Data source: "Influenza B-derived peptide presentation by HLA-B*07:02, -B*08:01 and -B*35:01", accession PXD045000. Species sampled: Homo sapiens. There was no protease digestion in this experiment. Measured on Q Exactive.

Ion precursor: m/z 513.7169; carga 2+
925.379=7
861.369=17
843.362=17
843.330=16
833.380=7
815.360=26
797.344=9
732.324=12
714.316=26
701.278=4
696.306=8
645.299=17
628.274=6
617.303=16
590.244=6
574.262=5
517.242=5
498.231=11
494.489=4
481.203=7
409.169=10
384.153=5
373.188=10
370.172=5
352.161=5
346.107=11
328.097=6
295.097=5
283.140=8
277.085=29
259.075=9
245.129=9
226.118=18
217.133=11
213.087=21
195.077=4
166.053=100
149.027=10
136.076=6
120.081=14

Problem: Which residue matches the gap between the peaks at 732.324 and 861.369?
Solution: A difference of 129.045 is observed; it matches glutamate (E), residue mass 129.043.

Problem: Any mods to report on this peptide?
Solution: Yes, this peptide has oxidation on M10.

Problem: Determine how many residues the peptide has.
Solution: The peptide is 10 residues long.

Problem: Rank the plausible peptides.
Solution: FPQGSGASEM[Oxidation] - high

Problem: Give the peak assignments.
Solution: imm(F) at 120.081, y_1 at 166.053, a_2 at 217.133, internal PQ at 226.118, b_2 at 245.129, y_2-H2O at 277.085, internal PQG at 283.140, y_2 at 295.097, internal PQGS at 370.172, b_3 at 373.188, internal PQGSGA at 498.231, b_5 at 517.242, b_6 at 574.262, y_7-CH4SO at 590.244, a_7 at 617.303, b_7-NH3 at 628.274, b_7 at 645.299, b_8-H2O at 714.316, b_8 at 732.324, a_9 at 833.380, b_9-H2O at 843.362, b_9 at 861.369